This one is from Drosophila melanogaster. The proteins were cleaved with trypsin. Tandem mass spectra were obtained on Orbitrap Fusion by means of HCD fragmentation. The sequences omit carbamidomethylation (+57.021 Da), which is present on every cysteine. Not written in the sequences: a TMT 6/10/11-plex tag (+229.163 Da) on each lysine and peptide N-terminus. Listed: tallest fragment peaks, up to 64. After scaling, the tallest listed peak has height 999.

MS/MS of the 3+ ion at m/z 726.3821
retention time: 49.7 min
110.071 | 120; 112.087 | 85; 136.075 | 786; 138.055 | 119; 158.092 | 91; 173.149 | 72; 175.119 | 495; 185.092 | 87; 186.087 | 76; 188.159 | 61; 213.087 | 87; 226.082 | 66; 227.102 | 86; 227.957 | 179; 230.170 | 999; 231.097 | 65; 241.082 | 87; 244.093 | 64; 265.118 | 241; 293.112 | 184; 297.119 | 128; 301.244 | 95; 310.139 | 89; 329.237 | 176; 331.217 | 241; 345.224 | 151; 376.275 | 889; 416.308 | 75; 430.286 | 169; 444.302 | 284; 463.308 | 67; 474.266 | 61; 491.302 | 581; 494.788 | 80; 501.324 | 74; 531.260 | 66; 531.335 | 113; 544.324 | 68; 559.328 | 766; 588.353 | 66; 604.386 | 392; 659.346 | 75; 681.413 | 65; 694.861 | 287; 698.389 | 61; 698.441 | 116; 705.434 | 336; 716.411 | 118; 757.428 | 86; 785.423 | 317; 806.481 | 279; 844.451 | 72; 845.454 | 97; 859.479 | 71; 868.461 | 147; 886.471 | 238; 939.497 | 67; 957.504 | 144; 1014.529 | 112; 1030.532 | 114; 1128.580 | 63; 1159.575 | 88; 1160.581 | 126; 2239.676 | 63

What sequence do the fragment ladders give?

The precursor sits at m/z 726.3821 with charge 3+, so the neutral mass is 2176.124 Da.

y fragments, read from the C-terminus, starting with one water and one proton (19.018):
y1 376.275: +357.257 = K(+229.16)
y2 491.302: +115.027 = D
y3 604.386: +113.084 = L/I
y4 705.434: +101.048 = T
y5 806.481: +101.047 = T
Remaining mass between the last y ion and MH+: 1370.65 = a gap, left open

b-ion series, N-terminus onward, starting at 1.007 (a proton):
b1 329.237: +328.230 = V with the terminal +229.16
b2 430.286: +101.049 = T
b3 559.328: +129.042 = E
b5 785.423: +226.095 = a gap (could be E + P, in either order)
b6 886.471: +101.048 = T
b7 957.504: +71.033 = A
b8 1014.529: +57.025 = G
b9 1128.580: +114.051 = N

Across the two ladders, b 1128.580 to the complement of y 806.481: 243.08 = a gap (could be D + Q, or E + N, in either order)

Sequence with mass gaps: VTE[gap 226.095]TAGN[gap 243.08]TTLDK. L stands for leucine or isoleucine, which have the same mass.

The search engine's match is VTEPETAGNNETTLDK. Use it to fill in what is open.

Gap 226.095 -> PE (226.095)
Gap 243.08 -> NE (243.086)
The whole peptide comes to 2176.127 Da, against 2176.124 measured.

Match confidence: almost certain
Interpreted peaks: 230.17 -> tag ion, 376.28 -> y1+, 559.33 -> b3+, 491.30 -> y2+, 604.39 -> y3+, 705.43 -> y4+, 785.42 -> b5+, 806.48 -> y5+, 886.47 -> b6+, 329.24 -> b1+, 430.29 -> b2+, 868.46 -> b6-H2O+, 957.50 -> b7+, 531.34 -> a3+, 1014.53 -> b8+, 301.24 -> a1+, 213.09 -> int TE-H2O, 757.43 -> a5+, 227.10 -> int EP, 939.50 -> b7-H2O+, 226.08 -> int NE-H2O, 231.10 -> int TE, 244.09 -> int NE, 1128.58 -> b9+